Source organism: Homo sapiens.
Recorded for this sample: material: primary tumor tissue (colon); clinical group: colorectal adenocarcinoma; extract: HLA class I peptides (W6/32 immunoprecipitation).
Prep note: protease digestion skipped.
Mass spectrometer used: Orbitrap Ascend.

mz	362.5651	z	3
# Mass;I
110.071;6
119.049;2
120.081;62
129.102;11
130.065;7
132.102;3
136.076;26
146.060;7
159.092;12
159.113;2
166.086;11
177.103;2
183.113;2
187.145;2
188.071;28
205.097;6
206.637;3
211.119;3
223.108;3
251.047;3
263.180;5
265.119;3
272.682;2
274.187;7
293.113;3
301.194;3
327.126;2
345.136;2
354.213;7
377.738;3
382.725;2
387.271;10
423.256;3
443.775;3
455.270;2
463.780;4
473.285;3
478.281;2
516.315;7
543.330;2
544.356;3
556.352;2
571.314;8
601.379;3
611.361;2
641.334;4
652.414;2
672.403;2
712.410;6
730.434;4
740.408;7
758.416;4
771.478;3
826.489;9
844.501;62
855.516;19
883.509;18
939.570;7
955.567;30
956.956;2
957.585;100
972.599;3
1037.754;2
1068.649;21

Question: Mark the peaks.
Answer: y8 at 957.585, y3 at 387.271, y4 at 516.315, y8-18 at 939.570, y1 at 132.102, y7^2+ at 443.775, b2-17 at 183.113

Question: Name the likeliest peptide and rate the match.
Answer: KARTLEVRL
Probability: 98%

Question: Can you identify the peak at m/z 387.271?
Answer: m/z 387.271: y3, the last 3 residues (VRL), charge 1+.

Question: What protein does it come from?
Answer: ATPase MORC2 (MORC2, Q9Y6X9), residues 312 to 320.